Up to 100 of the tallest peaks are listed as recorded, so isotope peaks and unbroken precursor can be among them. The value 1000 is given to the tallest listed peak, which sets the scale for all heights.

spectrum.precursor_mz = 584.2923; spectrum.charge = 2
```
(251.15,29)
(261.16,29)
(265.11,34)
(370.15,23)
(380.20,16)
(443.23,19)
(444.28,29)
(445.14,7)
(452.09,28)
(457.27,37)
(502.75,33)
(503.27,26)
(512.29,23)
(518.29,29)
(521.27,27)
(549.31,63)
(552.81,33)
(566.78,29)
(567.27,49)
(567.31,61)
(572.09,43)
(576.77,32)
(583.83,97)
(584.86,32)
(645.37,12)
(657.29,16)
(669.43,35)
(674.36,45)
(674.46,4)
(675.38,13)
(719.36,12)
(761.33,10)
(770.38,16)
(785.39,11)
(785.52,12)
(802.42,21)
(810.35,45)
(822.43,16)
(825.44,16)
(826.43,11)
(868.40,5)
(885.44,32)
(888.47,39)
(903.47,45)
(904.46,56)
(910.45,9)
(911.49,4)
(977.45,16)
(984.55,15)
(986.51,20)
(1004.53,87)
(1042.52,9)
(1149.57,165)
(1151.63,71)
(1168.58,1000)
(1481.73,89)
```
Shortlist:
#1 YTTQYLHNK	90%
Mods: none
Chemical formula: C53H78N14O16
Theoretical neutral mass: 1166.5720 Da
Precursor mass error: -1.7 ppm
Share of listed intensity explained: 14%
Cleavages seen: 7 of 8
Species: Mus musculus
Residues the ladder does not order: N8-K9
Assigned peaks:
y2 261.16
y5 674.36
y6 802.42
y7 903.47
y8 1004.53
b2 265.11
b5 657.29
b6 770.38
y3-18 380.20
y6-17 785.39
y7-18 885.44
y7-18^2+ 443.23
y8-18 986.51

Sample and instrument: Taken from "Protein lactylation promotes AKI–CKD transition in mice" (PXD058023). The biological source of the sample is Mus musculus. Recorded for this sample: material: kidney. Peptides were generated by digestion with trypsin. Data acquired on timsTOF Pro. Fragments with a clear isotope pattern were recalculated as singly charged ions.